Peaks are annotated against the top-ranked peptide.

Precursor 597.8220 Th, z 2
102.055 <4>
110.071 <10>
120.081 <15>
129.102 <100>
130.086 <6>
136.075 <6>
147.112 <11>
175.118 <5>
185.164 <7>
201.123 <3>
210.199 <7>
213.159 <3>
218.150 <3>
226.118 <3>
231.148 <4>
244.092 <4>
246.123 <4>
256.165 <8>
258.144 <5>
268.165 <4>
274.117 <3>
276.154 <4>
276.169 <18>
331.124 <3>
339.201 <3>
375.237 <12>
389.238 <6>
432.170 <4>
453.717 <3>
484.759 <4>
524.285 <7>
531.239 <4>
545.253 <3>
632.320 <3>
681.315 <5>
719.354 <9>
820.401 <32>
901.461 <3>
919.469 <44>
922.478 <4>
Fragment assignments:
| m/z | ion |
|---|---|
| 147.112 | y1 |
| 276.154 | y2 |
| 389.238 | y3 |
| 632.320 | y5 |
| 719.354 | y6 |
| 820.401 | y7 |
| 919.469 | y8 |
| 524.285 | y9 2+ |
| 276.169 | b2 |
| 375.237 | b3 |
| 129.102 | y1-H2O |
| 130.086 | y1-NH3 |
| 258.144 | y2-H2O |
| 201.123 | int(VT) |
| 244.092 | int(NE) |
| 331.124 | int(SNE) |
| 432.170 | int(TSNE) |
| 102.055 | immonium E |
| 120.081 | immonium F |
Peptide matches: {"FKVTSNELEK": 0.99}
Mods: none; Elemental formula: C53H87N13O18; Calculated mass: 1193.6292 Da; Mass error: +0.2 ppm; Intensity explained: 75%; From protein: Tropomyosin-1-like (LOC116306804, A0A6P8J419); Observed mass: 1193.629 Da; Order not shown by the fragments: N6-E7

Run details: Species of origin: Actinia fragacea. Proteins were proteolysed with trypsin. Instrument: Q Exactive HF.